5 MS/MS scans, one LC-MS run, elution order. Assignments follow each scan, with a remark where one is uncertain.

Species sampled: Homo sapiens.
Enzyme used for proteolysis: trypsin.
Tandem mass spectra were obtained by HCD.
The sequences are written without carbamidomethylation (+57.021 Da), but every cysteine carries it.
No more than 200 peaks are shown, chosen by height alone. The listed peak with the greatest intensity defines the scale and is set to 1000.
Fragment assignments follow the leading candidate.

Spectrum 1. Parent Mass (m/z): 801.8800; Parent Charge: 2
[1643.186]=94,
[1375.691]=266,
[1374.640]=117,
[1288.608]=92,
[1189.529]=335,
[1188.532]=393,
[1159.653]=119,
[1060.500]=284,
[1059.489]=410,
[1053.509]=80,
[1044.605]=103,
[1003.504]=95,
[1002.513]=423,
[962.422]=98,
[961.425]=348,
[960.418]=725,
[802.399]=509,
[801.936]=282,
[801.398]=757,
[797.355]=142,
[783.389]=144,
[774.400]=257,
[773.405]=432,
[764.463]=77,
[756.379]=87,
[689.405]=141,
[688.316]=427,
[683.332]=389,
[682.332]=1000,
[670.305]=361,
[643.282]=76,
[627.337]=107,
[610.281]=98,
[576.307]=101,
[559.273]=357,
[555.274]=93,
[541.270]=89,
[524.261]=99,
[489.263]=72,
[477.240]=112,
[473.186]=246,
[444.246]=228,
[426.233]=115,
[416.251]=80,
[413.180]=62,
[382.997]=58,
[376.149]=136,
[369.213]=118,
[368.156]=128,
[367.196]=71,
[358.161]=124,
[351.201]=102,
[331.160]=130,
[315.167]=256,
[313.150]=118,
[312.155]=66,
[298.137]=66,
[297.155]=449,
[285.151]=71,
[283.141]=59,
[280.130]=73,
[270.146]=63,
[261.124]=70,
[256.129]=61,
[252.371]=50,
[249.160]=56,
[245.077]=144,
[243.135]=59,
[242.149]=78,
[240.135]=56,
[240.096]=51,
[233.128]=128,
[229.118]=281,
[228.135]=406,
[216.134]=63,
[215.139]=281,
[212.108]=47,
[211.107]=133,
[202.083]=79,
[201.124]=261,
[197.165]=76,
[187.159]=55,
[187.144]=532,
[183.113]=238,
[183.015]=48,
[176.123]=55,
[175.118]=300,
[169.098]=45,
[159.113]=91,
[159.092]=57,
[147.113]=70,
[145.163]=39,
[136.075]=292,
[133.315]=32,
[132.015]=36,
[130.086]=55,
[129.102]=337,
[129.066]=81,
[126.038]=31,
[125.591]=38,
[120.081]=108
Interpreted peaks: y1 175.118; y3 524.261; y5 682.332; y6 797.355; y7 960.418; y8 1059.489; y9 1188.532; y11 1374.640; b2 228.135; b3 315.167; b2-NH3 211.107; b3-H2O 297.155; b3-NH3 298.137; Imm-Y 136.075; Imm-W 159.092; y1 13C 176.123; b2-NH3 13C 212.108; y5 13C 683.332; y7 13C 961.425; y7 13C2 962.422; y8 13C 1060.500; y9 13C 1189.529
Best hit: INSVEVYDGTWYR as its M+1 isotope [0.90]
Chemical formula: C73H104N18O23
Backbone bonds with an ion: 9 of 12
Source protein: Inactive tyrosine-protein kinase 7 (PTK7, Q13308)
Position in protein: 468-480

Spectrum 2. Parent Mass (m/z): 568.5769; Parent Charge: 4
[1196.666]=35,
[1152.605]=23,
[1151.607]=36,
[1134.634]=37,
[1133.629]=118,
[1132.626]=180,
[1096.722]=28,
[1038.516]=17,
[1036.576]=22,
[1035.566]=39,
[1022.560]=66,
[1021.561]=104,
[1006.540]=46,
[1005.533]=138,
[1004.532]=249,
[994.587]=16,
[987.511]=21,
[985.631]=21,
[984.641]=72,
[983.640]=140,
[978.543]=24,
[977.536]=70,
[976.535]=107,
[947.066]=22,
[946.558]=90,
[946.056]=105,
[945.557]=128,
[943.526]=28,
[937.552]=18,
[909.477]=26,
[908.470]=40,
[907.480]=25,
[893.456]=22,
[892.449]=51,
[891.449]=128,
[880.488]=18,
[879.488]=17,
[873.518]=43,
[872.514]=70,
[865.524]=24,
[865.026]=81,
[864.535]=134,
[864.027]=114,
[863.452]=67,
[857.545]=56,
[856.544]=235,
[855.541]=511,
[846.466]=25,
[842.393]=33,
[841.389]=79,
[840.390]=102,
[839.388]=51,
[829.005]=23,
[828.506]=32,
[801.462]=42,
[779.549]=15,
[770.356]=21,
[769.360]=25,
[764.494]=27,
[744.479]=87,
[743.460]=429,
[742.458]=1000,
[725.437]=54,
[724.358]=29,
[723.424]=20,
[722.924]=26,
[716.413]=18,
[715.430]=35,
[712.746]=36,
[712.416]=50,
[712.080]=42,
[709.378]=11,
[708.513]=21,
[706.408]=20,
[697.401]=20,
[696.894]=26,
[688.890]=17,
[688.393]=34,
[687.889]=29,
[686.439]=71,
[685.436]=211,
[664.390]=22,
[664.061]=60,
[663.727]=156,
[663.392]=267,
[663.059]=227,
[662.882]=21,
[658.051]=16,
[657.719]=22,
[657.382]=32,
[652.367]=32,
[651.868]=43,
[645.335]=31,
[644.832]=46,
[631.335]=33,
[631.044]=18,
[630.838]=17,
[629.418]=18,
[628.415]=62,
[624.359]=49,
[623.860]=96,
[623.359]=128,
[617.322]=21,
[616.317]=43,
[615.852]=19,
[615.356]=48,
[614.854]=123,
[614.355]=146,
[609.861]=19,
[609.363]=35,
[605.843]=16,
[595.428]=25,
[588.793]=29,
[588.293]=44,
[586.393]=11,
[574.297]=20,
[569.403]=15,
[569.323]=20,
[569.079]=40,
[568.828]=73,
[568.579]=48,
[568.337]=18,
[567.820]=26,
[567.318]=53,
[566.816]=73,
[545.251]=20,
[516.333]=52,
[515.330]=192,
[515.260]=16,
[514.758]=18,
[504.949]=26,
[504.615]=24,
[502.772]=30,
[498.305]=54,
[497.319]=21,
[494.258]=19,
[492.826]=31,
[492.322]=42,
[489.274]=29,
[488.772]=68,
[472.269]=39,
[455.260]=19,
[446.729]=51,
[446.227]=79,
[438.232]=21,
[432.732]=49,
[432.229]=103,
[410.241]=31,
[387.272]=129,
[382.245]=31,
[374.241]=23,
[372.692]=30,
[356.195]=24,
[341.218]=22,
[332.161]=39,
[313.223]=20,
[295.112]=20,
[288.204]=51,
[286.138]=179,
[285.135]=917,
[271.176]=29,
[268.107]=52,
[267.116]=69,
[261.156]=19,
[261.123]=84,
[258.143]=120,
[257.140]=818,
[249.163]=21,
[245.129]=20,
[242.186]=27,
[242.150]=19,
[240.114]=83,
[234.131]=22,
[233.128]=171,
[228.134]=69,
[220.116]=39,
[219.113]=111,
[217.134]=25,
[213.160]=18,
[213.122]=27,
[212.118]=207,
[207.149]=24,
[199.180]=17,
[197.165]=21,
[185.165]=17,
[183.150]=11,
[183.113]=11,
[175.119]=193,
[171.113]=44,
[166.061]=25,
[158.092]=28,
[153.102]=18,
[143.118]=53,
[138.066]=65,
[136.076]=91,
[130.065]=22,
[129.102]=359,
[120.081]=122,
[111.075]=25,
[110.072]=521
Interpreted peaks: y1 175.119; y2 288.204; y3 387.272; y4 515.330; y5 628.415; y6 685.436; y7 742.458; y8 855.541; y9 983.640; y9(2+) 492.322; y10 1096.722; y14(2+) 828.506; y15(2+) 864.027; y16(2+) 945.557; y17(3+) 663.059; y18(3+) 712.080; b2 285.135; b4 545.251; b8(2+) 514.758; b9(2+) 588.293; b10(2+) 644.832; y1-NH3 158.092; y2-NH3 271.176; y4-H2O 497.319; y4-NH3 498.305; y7-NH3 725.437; a2 257.140; precursor(4+) 568.579; internal LG-CO 143.118; internal LG 171.113; internal VL-CO 185.165; internal VL 213.160; internal FP-CO 217.134; internal QV 228.134; internal PY-CO 233.128; internal LQ 242.150; internal LK 242.186; internal FP 245.129; internal PY 261.123; internal PYA 332.161; internal LQV 341.218; internal GGLQ 356.195; internal PYAQR 616.317; Imm-H 110.072; Imm-F 120.081; Imm-Y 136.076; Imm-H 13C 111.075; internal PY-CO 13C 234.131; a2 13C 258.143; b2 13C 286.138; y9(2+) 13C 492.826; b8(2+) 13C 515.260; y4 13C 516.333; precursor(4+) 13C 568.828; precursor(4+) 13C2 569.079; b9(2+) 13C 588.793; internal PYAQR 13C 617.322; y5 13C 629.418; b10(2+) 13C 645.335; y17(3+) 13C 663.392; y17(3+) 13C2 663.727; y17(3+) 13C3 664.061; y6 13C 686.439; y18(3+) 13C 712.416; y18(3+) 13C2 712.746; y7 13C 743.460; y14(2+) 13C 829.005; y8 13C 856.544; y8 13C2 857.545; y15(2+) 13C 864.535; y16(2+) 13C 946.056; y16(2+) 13C2 946.558; y16(2+) 13C3 947.066; y9 13C 984.641
Best hit: HFPYAQRQFLKLGGLQVLR [0.99]
Chemical formula: C107H167N31O24
Backbone bonds with an ion: 16 of 18
Source protein: Nucleotide exchange factor SIL1 (SIL1, Q9H173)
Position in protein: 299-317

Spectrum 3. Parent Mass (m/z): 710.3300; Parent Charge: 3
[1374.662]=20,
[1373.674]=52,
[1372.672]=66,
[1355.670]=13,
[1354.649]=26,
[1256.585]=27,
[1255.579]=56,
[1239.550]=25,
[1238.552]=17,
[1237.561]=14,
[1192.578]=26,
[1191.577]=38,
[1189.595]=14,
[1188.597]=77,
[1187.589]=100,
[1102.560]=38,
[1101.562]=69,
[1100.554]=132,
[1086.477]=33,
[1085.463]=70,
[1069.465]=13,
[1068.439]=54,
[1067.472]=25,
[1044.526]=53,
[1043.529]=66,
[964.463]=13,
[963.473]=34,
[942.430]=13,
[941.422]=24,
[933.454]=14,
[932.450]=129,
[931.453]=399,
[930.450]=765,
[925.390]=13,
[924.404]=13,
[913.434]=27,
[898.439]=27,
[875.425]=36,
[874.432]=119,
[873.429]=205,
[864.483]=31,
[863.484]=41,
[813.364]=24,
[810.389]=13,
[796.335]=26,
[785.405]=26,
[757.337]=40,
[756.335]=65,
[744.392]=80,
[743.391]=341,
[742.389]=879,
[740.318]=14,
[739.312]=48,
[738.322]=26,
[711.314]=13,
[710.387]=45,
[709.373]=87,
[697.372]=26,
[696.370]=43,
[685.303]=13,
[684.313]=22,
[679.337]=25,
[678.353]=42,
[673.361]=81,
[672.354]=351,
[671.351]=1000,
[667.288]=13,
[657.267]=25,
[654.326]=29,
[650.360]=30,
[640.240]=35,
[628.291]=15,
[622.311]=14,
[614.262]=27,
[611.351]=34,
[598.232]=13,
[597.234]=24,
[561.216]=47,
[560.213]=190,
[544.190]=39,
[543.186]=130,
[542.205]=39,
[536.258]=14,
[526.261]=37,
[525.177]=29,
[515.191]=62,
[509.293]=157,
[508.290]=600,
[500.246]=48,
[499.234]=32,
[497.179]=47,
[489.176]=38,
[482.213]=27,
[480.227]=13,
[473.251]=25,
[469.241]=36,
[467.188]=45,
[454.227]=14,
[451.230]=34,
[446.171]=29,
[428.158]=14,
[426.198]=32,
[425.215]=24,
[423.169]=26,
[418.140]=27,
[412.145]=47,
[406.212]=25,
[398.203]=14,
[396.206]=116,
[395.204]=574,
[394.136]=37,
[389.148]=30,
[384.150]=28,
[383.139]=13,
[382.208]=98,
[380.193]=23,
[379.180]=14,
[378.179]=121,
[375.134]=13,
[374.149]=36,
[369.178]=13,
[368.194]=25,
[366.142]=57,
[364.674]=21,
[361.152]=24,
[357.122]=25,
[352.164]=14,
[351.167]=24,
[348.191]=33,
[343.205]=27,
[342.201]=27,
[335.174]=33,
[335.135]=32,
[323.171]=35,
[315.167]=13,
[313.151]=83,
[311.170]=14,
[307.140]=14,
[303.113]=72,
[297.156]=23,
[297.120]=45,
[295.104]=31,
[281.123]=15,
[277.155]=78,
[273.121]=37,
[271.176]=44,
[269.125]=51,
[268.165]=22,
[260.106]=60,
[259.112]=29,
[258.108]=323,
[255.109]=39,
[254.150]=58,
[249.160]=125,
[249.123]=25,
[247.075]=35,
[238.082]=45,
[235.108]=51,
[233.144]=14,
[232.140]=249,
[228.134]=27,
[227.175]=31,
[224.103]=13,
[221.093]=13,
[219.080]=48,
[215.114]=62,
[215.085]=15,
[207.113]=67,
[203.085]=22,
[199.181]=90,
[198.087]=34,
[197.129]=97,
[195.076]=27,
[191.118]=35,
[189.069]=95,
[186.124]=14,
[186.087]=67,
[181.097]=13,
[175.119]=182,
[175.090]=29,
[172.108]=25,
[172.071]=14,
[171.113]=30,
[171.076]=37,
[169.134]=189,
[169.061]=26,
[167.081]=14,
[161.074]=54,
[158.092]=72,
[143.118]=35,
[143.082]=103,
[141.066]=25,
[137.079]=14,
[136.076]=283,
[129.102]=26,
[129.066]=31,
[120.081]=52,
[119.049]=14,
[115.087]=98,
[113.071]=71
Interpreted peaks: y1 175.119; y2 232.140; y3 395.204; y4 508.290; y5 671.351; y6 742.389; y7 873.429; y8 930.450; y9 1043.529; y10 1100.554; y11 1187.589; b2 143.082; b3 258.108; b4 389.148; b5 446.171; b6 560.213; b7 657.267; b8 756.335; b9 813.364; y1-NH3 158.092; y2-NH3 215.114; y3-NH3 378.179; y5-NH3 654.326; b5-H2O 428.158; b6-H2O 542.205; b6-NH3 543.186; b7-NH3 640.240; b8-H2O 738.322; b8-NH3 739.312; b9-NH3 796.335; b12-H2O 1068.439; b14-H2O 1238.552; a2 115.087; a4 361.152; internal GL-CO 143.118; internal MG-CO 161.074; internal PV-CO 169.134; internal GL 171.113; internal GN 172.071; internal MA-CO 175.090; internal MG 189.069; internal PV 197.129; internal MA 203.085; internal AY-CO 207.113; internal DM-CO 219.080; internal YG 221.093; internal GLG 228.134; internal AY 235.108; internal DM 247.075; internal YL-CO 249.160; internal PVG 254.150; internal GMA 260.106; internal GNP 269.125; internal YL 277.155; internal MGN 303.113; internal NPV 311.170; internal SGLG 315.167; internal AYL 348.191; internal GNPV 368.194; internal ADMG 375.134; internal DMGN 418.140; internal GMAY 423.169; Imm-Y 136.076; Imm-Y 13C 137.079; y2 13C 233.144; b3 13C 259.112; y3-NH3 13C 379.180; y3 13C 396.206; y4 13C 509.293; b6-NH3 13C 544.190; b6 13C 561.216; y5 13C 672.354; y5 13C2 673.361; b8-NH3 13C 740.318; y6 13C 743.391; y6 13C2 744.392; b8 13C 757.337; y7 13C 874.432; y8 13C 931.453; y8 13C2 932.450; y8 13C3 933.454; y9 13C 1044.526; y10 13C 1101.562; y10 13C2 1102.560; y11 13C 1188.597; y11 13C2 1189.595; b14-H2O 13C 1239.550
Best hit: AADMGNPVGQ[Deamidated]SGLGMAYLYGR [0.55]; else AADMGNPVGQSGLGMAYLYGR as its M+1 isotope [0.45]
Source protein: Protein sel-1 homolog 1 (SEL1L, Q9UBV2)
Position in protein: 441-461

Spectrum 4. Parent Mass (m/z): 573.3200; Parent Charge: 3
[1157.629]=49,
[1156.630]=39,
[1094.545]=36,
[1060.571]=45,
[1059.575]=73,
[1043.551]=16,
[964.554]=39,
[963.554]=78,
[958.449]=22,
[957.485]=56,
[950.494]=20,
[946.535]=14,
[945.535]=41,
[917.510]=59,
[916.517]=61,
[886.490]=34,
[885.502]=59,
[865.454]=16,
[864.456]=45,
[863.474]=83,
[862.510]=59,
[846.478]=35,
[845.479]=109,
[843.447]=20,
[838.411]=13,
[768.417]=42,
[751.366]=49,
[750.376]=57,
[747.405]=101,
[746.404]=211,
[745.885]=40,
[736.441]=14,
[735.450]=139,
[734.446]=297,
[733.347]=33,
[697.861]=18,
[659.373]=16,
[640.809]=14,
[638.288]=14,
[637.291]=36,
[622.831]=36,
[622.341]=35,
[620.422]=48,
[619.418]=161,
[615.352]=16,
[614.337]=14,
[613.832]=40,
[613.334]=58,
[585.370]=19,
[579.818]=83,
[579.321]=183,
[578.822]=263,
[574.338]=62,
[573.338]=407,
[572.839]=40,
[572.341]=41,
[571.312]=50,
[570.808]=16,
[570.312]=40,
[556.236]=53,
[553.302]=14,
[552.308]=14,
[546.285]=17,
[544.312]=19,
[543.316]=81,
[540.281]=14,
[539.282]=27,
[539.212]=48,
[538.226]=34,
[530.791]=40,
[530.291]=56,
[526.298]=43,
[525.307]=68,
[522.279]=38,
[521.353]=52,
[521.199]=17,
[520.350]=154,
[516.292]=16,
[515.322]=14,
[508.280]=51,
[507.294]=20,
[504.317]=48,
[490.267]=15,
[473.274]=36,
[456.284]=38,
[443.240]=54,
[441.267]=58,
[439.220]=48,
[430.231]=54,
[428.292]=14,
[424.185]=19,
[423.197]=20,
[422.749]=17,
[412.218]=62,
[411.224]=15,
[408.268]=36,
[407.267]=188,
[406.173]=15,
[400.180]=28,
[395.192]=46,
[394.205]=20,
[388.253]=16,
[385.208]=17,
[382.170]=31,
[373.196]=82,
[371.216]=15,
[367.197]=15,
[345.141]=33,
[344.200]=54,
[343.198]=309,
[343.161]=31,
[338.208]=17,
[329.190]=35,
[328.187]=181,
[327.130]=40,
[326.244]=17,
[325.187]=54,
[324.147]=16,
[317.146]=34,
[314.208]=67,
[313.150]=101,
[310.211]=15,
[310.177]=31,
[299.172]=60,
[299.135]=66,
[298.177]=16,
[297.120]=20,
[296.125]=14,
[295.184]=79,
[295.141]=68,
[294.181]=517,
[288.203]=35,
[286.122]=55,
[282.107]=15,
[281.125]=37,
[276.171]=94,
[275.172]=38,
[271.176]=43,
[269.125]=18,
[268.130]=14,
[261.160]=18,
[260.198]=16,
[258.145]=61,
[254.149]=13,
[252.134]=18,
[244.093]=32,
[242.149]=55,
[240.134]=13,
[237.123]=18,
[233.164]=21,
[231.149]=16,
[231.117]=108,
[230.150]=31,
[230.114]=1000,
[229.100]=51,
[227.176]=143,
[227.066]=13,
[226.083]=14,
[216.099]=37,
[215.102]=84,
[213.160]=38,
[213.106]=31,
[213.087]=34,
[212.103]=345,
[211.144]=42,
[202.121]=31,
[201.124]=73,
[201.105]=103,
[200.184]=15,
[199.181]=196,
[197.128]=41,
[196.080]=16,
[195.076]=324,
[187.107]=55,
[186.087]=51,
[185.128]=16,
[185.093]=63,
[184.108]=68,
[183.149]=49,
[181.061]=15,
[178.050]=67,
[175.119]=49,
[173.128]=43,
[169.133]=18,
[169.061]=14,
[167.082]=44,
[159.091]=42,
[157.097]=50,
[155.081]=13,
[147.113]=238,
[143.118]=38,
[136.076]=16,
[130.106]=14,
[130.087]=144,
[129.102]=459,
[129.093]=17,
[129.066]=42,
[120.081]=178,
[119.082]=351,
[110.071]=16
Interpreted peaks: y1 147.113; y2 294.181; y3 407.267; y4 520.350; y5 619.418; y5(2+) 310.211; y6 734.446; y7 862.510; y8 963.554; b2 230.114; b3 343.198; b4 456.284; b5 543.316; y1-H2O 129.102; y1-NH3 130.087; y2-H2O 276.171; y7-NH3 845.479; y7-H2O(2+) 422.749; y8-H2O 945.535; y8-H2O(2+) 473.274; y9-H2O 1059.575; y9-H2O(2+) 530.291; y10-H2O 1156.630; y10-NH3 1157.629; y10-H2O(2+) 578.822; y11-H2O(2+) 622.341; y11-NH3(2+) 622.831; b2-H2O 212.103; b2-NH3 213.087; b3-H2O 325.187; b5-H2O 525.307; a2 202.121; a5 515.322; internal SP-CO 157.097; internal SP-H2O 167.082; internal LS-CO 173.128; internal SP 185.093; internal DV-CO 187.107; internal IL-CO 199.181; internal LS 201.124; internal VL 213.160; internal DV 215.102; internal NT 216.099; internal IL 227.176; internal IF-CO 233.164; internal QI 242.149; internal QD 244.093; internal IF 261.160; internal SPN-H2O 281.125; internal PNT-H2O 295.141; internal LSP 298.177; internal SPN 299.135; internal PNT 313.150; internal ILS 314.208; internal VLI 326.244; internal TQD-H2O 327.130; internal DVL 328.187; internal QDV 343.161; internal TQD 345.141; internal SPNT 400.180; internal LSPN 412.218; internal PNTQD 556.236; Imm-F 120.081; y1-H2O 13C 130.106; internal IL-CO 13C 200.184; b2-H2O 13C 213.106; b2 13C 231.117; y2 13C 295.184; internal DVL 13C 329.190; b3 13C 344.200; y3 13C 408.268; y4 13C 521.353; y9-H2O(2+) 13C 530.791; y10-H2O(2+) 13C 579.321; y10-H2O(2+) 13C2 579.818; y5 13C 620.422; y6 13C 735.450; y7-NH3 13C 846.478; y8-H2O 13C 946.535; y8 13C 964.554; y9-H2O 13C 1060.571
Best hit: TQILSPNTQDVLIFK as its M+1 isotope [0.80]; else TQILSPN[Deamidated]TQDVLIFK [0.10]
A deamidated peptide is hard to tell from a heavier isotope of the unmodified one.
Source protein: N-acetylgalactosamine kinase (GALK2, Q01415)
Position in protein: 313-327

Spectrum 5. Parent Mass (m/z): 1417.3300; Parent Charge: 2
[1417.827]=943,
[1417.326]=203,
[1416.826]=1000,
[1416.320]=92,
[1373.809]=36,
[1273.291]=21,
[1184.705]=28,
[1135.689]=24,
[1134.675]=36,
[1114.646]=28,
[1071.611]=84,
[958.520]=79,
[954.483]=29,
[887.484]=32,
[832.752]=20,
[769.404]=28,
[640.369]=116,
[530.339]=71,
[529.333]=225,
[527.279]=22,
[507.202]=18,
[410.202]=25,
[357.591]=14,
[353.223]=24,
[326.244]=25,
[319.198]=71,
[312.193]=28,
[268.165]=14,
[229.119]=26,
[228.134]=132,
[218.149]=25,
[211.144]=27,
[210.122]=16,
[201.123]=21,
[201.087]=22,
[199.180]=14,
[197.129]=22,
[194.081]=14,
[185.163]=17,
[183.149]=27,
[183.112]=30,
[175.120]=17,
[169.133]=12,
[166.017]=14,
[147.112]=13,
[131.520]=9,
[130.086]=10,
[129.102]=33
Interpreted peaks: y1 147.112; y2 218.149; y3 319.198; y5 529.333; y8 887.484; y9 958.520; y10 1071.611; y11 1184.705; b2 228.134; b5 527.279; b6 640.369; b7 769.404; b10 954.483; y1-H2O 129.102; y1-NH3 130.086; y2-NH3 201.123; b2-H2O 210.122; precursor(2+) 1416.826; internal PL-CO 183.149; internal EA 201.087; internal PL 211.144; internal VE 229.119; internal PLT 312.193; internal LLV 326.244; y5 13C 530.339; precursor(2+) 13C 1417.326
Best hit: VQVEAIEGGALQKLLVILATEQPLTAK as its M+1 isotope [0.90]
Chemical formula: C128H222N32O39
Backbone bonds with an ion: 13 of 26
Source protein: Nucleotide exchange factor SIL1 (SIL1, Q9H173)
Position in protein: 260-286